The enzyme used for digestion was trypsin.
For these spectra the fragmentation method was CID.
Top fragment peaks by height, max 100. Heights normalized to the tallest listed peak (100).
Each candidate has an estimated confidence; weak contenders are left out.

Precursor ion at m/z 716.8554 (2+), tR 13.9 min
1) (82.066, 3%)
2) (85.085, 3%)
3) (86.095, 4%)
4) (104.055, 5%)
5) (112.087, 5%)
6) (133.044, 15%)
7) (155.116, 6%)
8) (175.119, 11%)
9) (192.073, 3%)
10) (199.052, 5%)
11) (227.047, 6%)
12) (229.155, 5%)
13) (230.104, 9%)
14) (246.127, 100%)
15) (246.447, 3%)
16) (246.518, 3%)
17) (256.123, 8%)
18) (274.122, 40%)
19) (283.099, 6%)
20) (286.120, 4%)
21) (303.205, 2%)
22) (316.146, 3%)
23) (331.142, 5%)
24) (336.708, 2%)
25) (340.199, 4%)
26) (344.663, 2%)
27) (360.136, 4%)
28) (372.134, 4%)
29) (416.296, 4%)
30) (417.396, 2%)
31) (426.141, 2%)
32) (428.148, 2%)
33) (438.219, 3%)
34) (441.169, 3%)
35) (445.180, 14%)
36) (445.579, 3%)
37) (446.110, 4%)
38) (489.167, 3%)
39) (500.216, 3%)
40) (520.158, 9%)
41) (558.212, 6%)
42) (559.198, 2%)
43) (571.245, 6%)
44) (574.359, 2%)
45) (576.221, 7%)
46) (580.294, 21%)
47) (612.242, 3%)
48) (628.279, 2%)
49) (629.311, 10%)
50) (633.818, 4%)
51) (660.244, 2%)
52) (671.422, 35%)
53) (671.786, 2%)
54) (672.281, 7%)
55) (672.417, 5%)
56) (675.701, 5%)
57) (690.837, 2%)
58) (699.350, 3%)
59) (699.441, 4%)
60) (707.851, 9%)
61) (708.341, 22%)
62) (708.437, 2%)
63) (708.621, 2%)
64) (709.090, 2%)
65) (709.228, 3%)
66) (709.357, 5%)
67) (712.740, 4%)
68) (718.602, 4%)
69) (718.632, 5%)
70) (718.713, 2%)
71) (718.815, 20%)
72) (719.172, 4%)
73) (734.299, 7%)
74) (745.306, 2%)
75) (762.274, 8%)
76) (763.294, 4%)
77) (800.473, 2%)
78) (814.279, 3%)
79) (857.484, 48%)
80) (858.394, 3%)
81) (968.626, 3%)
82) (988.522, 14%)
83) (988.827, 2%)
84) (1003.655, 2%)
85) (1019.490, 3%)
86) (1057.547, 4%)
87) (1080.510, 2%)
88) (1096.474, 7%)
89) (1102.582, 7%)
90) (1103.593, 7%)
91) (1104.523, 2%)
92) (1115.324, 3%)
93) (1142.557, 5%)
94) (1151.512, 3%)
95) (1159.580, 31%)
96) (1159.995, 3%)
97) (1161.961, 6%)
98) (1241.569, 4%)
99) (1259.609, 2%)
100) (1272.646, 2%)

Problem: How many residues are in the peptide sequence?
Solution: Residue count: 13.

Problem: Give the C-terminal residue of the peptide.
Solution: Arginine (R).

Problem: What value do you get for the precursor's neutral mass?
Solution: Taking the proton mass 1.00728 off the m/z and then multiplying by 2 gives 1431.696 Da.

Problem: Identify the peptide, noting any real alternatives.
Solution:
1. C[+57.0215]IGNMGEPASLKR [99%]

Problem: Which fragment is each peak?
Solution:
ion	m/z
immonium L/I	86.095
immonium M	104.055
immonium R-NH3	112.087
a1	133.044
y1	175.119
a2	246.127
b2	274.122
b3	331.142
y3	416.296
b4	445.180
b5-H2O	558.212
b5-NH3	559.198
y5	574.359
b5	576.221
y11^2+	580.294
y6	671.422
precursor-H2O^2+	707.851
precursor-NH3^2+	708.341
y7	800.473
y8	857.484
y9	988.522
y10	1102.582
y10 iso1	1103.593
y11-NH3	1142.557
y11	1159.580
b12-NH3	1241.569

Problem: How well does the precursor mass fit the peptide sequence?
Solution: The expected m/z is 716.8554, making the error 0.0 ppm.

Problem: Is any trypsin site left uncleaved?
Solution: Cleavage did not occur after K12; the total is 1.

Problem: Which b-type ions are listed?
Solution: b2, b3, b4 and b5.

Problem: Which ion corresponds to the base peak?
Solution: m/z 246.127 is a2: the first 2 residues (CI), charge 1+, minus CO.